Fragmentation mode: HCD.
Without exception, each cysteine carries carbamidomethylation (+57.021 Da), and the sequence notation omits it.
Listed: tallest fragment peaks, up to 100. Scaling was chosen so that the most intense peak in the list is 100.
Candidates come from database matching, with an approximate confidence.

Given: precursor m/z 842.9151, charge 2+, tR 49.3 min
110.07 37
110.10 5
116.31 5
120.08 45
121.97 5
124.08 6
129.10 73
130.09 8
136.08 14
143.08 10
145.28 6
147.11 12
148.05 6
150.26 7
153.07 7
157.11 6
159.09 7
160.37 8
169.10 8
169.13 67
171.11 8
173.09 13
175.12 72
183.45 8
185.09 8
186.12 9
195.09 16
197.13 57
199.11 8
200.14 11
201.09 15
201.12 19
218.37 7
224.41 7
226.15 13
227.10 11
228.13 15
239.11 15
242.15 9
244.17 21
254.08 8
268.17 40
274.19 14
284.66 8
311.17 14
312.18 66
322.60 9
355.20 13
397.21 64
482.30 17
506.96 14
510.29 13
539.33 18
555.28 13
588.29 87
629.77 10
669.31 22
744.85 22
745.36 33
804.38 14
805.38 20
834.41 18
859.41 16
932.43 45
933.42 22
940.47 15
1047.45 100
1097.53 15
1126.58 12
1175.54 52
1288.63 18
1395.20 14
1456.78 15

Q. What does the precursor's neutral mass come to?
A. 1683.816 Da, the result of (m/z minus 1.00728) times 2.

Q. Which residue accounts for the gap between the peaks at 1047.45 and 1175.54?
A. The gap equals 128.09 and corresponds to lysine (K), which has a residue mass of 128.09.

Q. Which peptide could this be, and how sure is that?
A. PVAELKDQTDFEHR
How sure: 99%

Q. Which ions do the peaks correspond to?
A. immonium H 110.07, immonium F 120.08, y1-H2O 157.11, a2 169.13, int(VA) 171.11, int(AE-CO) 173.09, y1 175.12, b2 197.13, int(AE) 201.09, b3 268.17, y2 312.18, b4 397.21, a5 482.30, b5 510.29, y4 588.29, y12²⁺ 744.85, y12²⁺ iso1 745.36, precursor-NH3²⁺ 834.41, y7 932.43, y8 1047.45, y9 1175.54, y10 1288.63

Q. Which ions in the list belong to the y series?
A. y1, y2, y4, y7, y8, y9, y10 and y12.

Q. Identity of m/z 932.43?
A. m/z 932.43: y7, the last 7 residues (QTDFEHR), charge 1+.

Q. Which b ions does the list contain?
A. b2, b3, b4 and b5.